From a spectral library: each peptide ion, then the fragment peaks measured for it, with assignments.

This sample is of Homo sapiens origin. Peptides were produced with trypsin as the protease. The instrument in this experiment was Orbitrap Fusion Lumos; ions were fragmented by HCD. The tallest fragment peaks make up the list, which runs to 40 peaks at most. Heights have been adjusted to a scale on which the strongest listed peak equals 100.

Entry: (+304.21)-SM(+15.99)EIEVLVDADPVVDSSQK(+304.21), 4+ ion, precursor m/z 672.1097
136.075 9
169.133 25 internal-PV-CO
178.405 59
178.411 58
185.164 12 internal-VL-CO
197.128 19 internal-PV
213.159 9 internal-VL
215.102 10 internal-VD
296.196 11 internal-PVV
312.155 11 internal-DPV
334.665 23
377.210 34
391.208 33
399.150 9 internal-DADP
401.166 11 internal-VDAD
411.223 23 internal-DPVV
451.319 87 y1
455.729 52
498.219 10
505.263 29
539.281 12 b2
561.805 9
562.351 14 y2-NH3
579.378 33 y2
582.333 25 y8^2
597.287 16
652.394 10
655.409 9
666.410 26 y3
668.324 84 b3
753.442 28 y4
781.408 27 b4
837.413 9
846.452 14 b5-CH4SO
868.469 59 y5
910.450 100 b5
967.537 37 y6
1009.518 54 b6
1122.602 11 b7
1163.658 23 y8
Chance of being right: 0.99

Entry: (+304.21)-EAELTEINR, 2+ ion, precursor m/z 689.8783
175.119 22 y1
178.406 26
230.170 8
272.135 12 y2-NH3
402.246 21 y3
415.733 7
434.257 15 b1
480.254 5
505.295 5 b2
632.336 6 y5
634.337 21 b3
667.865 7
680.873 8 parent-H2O^2
681.366 10 parent-NH3^2
745.419 19 y6
747.421 12 b4
830.457 7 b5-H2O
848.467 11 b5
874.461 5 y7
945.498 31 y8
959.500 6 b6-H2O
977.510 31 b6
1074.539 5
1090.593 9 b7
1146.574 7
1149.584 12
1200.587 13
1203.597 5
1204.611 9
1206.605 14
1216.614 24
1217.612 78
1218.611 94
1221.621 61
1222.625 71
1223.629 100
1246.607 5
1247.609 6
1250.619 6
1251.623 6
Chance of being right: 0.99

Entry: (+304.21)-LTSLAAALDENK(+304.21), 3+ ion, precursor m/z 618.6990
157.133 7 internal-LA-CO
178.405 11
178.412 6
185.128 4 internal-LA
229.118 8 internal-LD
230.170 4
245.077 7 internal-DE
285.682 5
294.687 4
300.155 6 internal-ALD
305.214 14 tag ion
346.238 4
351.230 35
360.235 36
388.288 19
395.252 4
395.754 100
418.299 10 b1
431.272 27
451.320 33 y1
466.791 4
519.347 8 b2
548.337 6 y2-NH3
565.363 49 y2
588.368 25 b3-H2O
606.379 48 b3
676.395 10 y3-H2O
677.380 5 y3-NH3
691.468 5 a4
694.406 30 y3
701.453 9 b4-H2O
719.462 66 b4
790.500 63 b5
791.421 6 y4-H2O
792.407 10 y4-NH3
809.433 60 y4
861.537 46 b6
922.516 16 y5
932.574 43 b7
993.553 6 y6
Chance of being right: 0.99

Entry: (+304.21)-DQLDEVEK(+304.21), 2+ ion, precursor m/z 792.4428
149.513 13
149.518 14
149.523 20
149.528 26
149.533 20
149.538 53
149.544 68
149.550 37
149.554 22
149.560 28
149.565 16
149.570 15
178.410 36
230.170 30
305.214 17 tag ion
420.242 55 b1
451.321 48 y1
548.301 25 b2
580.363 40 y2
661.385 22 b3
679.432 25 y3
776.412 62 b4
783.438 13 parent-H2O^2
808.474 39 y4
905.454 52 b5
923.501 28 y5
1004.522 45 b6
1036.585 15 y6
1133.565 45 b7
1147.618 13 y7-NH3
1164.644 28 y7
1279.671 17
1354.714 18
1405.724 14
1421.751 22
1422.743 75
1423.741 100
1426.752 54
1427.755 67
1428.759 95
Chance of being right: 0.99